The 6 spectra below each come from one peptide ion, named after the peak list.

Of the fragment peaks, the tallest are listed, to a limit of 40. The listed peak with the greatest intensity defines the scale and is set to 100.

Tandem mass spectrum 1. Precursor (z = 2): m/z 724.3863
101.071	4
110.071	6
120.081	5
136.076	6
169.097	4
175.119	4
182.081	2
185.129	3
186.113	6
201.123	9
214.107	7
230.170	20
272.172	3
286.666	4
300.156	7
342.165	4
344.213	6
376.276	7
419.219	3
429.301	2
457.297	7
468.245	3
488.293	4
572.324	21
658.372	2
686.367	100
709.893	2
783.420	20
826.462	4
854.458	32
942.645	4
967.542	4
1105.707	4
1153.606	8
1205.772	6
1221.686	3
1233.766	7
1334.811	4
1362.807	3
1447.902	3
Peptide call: (tmt)-NIDNPALADIY
Confidence: very high, 99%
Precursor mass error: +1.6 ppm
Cleavage: one end was not made by the enzyme
Assigned peaks:
ion	m/z
y1	182.081
b1	344.213
b2	457.297
b3	572.324
b4	686.367
b5	783.420
b6	854.458
b7	967.542
b9	1153.606
a2	429.301
a4	658.372
a6	826.462
internal-PA	169.097
internal-AL	185.129
internal-LAD	300.156
internal-PALAD	468.245
Y immonium	136.076
tag ion	230.170

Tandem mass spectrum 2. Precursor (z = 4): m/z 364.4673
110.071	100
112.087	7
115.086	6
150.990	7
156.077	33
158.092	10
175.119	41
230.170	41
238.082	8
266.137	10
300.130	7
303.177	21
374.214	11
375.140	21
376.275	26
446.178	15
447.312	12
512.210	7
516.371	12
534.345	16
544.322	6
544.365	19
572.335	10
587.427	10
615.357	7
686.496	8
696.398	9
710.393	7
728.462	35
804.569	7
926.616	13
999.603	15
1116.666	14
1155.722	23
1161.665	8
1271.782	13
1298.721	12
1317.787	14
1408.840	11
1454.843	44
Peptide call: (tmt)-K(tmt)VTRPDSGH
Confidence: very high, 98%
Precursor mass error: -0.4 ppm
Cleavage: one end was not made by the enzyme
Assigned peaks:
ion	m/z
y1	156.077
y3	300.130
y5	512.210
b1	587.427
b2	686.496
b6	1155.722
b4-NH3	926.616
p	1454.843
H immonium	110.071
R-NH3 immonium	112.087
tag ion	230.170

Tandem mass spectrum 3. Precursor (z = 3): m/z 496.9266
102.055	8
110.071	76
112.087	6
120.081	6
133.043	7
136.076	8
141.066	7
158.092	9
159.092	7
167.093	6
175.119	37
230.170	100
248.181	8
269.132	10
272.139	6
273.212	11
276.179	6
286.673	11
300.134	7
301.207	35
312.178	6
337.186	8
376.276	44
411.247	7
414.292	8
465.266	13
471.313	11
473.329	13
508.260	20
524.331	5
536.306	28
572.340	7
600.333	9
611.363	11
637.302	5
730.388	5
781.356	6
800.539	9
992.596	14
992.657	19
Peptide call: (tmt)-YDESGPSIVHR
Confidence: very high, 99%
Precursor mass error: +0.6 ppm
Cleavage: one end was not made by the enzyme
Assigned peaks:
ion	m/z
y1	175.119
y2	312.178
y3	411.247
y4	524.331
y5	611.363
b2	508.260
b3	637.302
b5	781.356
y1-NH3	158.092
E immonium	102.055
H immonium	110.071
R-NH3 immonium	112.087
Y immonium	136.076
tag ion	230.170

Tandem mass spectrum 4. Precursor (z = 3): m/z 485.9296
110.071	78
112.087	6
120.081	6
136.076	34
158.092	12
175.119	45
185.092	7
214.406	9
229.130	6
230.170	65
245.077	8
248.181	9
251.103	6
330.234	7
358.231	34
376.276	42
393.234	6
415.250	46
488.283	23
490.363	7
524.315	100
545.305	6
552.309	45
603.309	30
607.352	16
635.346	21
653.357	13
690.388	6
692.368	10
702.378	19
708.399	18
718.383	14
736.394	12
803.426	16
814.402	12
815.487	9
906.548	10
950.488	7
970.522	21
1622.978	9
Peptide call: (tmt)-QGHTTVDELAR
Confidence: very high, 99%
Precursor mass error: -0.7 ppm
Cleavage: one end was not made by the enzyme
Assigned peaks:
ion	m/z
y1	175.119
y4	488.283
y5	603.309
y6	702.378
y7	803.426
b1	358.231
b2	415.250
b3	552.309
b4	653.357
y1-NH3	158.092
y2-NH3	229.130
b4-H2O	635.346
b5-H2O	736.394
b7-H2O	950.488
a1	330.234
a3	524.315
internal-DE	245.077
H immonium	110.071
R-NH3 immonium	112.087
tag ion	230.170

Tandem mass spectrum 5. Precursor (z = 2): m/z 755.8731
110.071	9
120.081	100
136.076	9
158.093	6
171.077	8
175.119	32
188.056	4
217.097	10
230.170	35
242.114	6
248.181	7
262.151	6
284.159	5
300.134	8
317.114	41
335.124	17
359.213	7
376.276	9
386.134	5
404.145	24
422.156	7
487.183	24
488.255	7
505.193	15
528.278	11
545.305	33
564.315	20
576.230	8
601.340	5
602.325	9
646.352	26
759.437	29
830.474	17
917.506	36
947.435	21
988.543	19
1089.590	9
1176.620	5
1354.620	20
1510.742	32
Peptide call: (tmt)-EELC(cam)ADLFER
Confidence: very high, 99%
Precursor mass error: -1.3 ppm
Cleavage: one end was not made by the enzyme
Assigned peaks:
ion	m/z
y1	175.119
y4	564.315
b1	359.213
b2	488.255
b3	601.340
b6	947.435
y1-NH3	158.093
p	1510.742
F immonium	120.081
tag ion	230.170

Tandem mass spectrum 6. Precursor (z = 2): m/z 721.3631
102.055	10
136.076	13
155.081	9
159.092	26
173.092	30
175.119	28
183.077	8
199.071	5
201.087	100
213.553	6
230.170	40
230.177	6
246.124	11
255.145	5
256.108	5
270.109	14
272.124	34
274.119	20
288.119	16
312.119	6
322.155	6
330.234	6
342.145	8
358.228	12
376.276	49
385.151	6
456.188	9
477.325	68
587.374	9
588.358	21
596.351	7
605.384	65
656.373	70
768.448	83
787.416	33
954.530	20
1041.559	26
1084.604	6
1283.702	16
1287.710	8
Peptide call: AEAESWYQTK(tmt)
Confidence: very high, 99%
Precursor mass error: +2.0 ppm
Assigned peaks:
ion	m/z
y1	376.276
y2	477.325
y3	605.384
y4	768.448
y5	954.530
y6	1041.559
b2	201.087
b3	272.124
y3-H2O	587.374
y3-NH3	588.358
b2-H2O	183.077
a2	173.092
internal-SW-CO	246.124
internal-SW-H2O	256.108
internal-AES-H2O	270.109
internal-SW	274.119
internal-AES	288.119
E immonium	102.055
Y immonium	136.076
W immonium	159.092
tag ion	230.170

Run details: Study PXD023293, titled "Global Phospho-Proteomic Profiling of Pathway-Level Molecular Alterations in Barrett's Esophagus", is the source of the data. The sample originates from Homo sapiens. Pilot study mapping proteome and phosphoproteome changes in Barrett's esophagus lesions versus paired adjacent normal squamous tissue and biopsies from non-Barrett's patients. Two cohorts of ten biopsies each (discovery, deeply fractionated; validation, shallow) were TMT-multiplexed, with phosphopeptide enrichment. Enzyme: trypsin. Spectra from Q Exactive HF-X. The software merged each recognised isotope cluster into one peak at charge 1.